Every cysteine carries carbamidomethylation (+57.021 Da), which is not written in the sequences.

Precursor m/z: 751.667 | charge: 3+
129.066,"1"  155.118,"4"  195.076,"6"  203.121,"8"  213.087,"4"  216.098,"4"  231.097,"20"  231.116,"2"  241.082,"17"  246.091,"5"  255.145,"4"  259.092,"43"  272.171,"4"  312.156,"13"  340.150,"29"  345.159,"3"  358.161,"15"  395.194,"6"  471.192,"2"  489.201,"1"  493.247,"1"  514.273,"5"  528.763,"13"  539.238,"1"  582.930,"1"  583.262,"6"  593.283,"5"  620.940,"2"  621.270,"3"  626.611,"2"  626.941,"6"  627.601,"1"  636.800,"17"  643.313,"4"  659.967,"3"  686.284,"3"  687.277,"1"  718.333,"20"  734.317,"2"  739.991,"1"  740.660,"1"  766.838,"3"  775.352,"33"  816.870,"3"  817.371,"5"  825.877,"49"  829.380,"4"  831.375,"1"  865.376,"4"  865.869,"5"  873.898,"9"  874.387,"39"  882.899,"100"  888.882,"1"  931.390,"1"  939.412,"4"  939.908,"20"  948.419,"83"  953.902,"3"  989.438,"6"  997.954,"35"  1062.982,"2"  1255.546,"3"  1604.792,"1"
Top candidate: EEVMNTNYSEARGEEQNPR
Confidence in the match: 0.99
Calculated monoisotopic mass: 2251.9764 Da
Observed mass: 2251.979 Da
Order not shown by the fragments: G13-E14, Q16-N17, P18-R19
Fragment ions: 203.121 -> int VM-CO, 216.098 -> int NT, 231.097 -> a2, 231.116 -> int VM, 241.082 -> b2-H2O, 246.091 -> int MN, 255.145 -> y2-NH3, 259.092 -> b2, 272.171 -> y2, 340.150 -> b3-H2O, 345.159 -> int VMN, 358.161 -> b3, 471.192 -> b4-H2O, 489.201 -> b4, 493.247 -> y8^2+, 514.273 -> y4, 528.763 -> y9^2+, 593.283 -> y10^2+, 636.800 -> y11^2+, 643.313 -> y5, 686.284 -> b6-H2O, 718.333 -> y12^2+, 766.838 -> y13-NH3^2+, 775.352 -> y13^2+, 816.870 -> y14-H2O^2+, 817.371 -> y14-NH3^2+, 825.877 -> y14^2+, 829.380 -> y7, 873.898 -> y15-H2O^2+, 874.387 -> y15-NH3^2+, 882.899 -> y15^2+, 939.412 -> y16-H2O^2+, 939.908 -> y16-NH3^2+, 948.419 -> y16^2+, 989.438 -> y17-NH3^2+, 997.954 -> y17^2+

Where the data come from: Sampled organism(s): Homo sapiens. Note that fragmentation was by HCD.